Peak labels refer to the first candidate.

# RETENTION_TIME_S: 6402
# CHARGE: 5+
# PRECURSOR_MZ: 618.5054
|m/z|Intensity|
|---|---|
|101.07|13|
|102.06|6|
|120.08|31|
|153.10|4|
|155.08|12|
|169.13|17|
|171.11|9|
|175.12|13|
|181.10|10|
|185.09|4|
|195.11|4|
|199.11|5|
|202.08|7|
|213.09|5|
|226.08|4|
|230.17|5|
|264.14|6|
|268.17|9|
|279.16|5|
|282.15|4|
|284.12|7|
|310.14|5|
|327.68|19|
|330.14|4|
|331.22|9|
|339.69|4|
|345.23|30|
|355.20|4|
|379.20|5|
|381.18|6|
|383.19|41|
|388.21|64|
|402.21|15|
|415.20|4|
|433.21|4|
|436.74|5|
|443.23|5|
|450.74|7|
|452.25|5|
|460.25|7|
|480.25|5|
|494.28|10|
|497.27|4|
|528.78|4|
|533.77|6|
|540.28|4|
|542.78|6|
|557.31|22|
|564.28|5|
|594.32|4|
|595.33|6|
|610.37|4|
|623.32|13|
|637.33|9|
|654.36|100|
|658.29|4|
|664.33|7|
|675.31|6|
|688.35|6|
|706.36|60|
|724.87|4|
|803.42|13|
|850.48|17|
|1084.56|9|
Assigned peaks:
m/z 175.12: y1
m/z 345.23: y3
m/z 460.25: y4
m/z 557.31: y5
m/z 279.16: y5(2+)
m/z 654.36: y6
m/z 327.68: y6(2+)
m/z 850.48: y8
m/z 331.22: b1
m/z 494.28: b2
m/z 623.32: b3
m/z 443.23: y4-NH3
m/z 540.28: y5-NH3
m/z 637.33: y6-NH3
m/z 706.36: b4-H3PO4
m/z 803.42: b5-H3PO4
m/z 1084.56: b8-H3PO4
m/z 595.33: a3
m/z 155.08: int. PG
m/z 171.11: int. GL
m/z 181.10: int. PT-H2O
m/z 185.09: int. PS
m/z 195.11: int. PP
m/z 199.11: int. PT
m/z 202.08: int. SN
m/z 213.09: int. DP
m/z 264.14: int. PPS-H2O
m/z 268.17: int. PGL
m/z 282.15: int. PPS
m/z 284.12: int. PDA
m/z 310.14: int. PPD
m/z 330.14: int. SNQ
m/z 355.20: int. SPGL
m/z 381.18: int. PPDA
m/z 383.19: int. PGLD
m/z 433.21: int. PTFS
m/z 452.25: int. PSPGL
m/z 480.25: int. PGLDP
m/z 675.31: int. PTFSNQ
m/z 101.07: Q immonium
m/z 102.06: E immonium
m/z 120.08: F immonium
m/z 230.17: whole tag
Proposed sequence: (tmt)-TYET(ph)PPPSPGLDPTFSNQPVPPDAVR
Confidence in the match: 0.90
Alternatives: n/a
Elemental formula: C133[13C]4H208N32[15N]O46P; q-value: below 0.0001; From protein: MAGUK p55 subfamily member 2 (Mpp2, Q9WV34); Taxon: Mus musculus; Neutral mass: 3087.491 Da; Order taken from the database: T4-Q18, P19-V20, A24-V25

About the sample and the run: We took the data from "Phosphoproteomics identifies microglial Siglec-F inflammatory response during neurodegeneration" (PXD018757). The origin of the sample is Mus musculus. Sample details: method: TMT labelled, phosphopeptide enrichment, LC-MS/MS. The protease used was trypsin. Ions fragmented via HCD.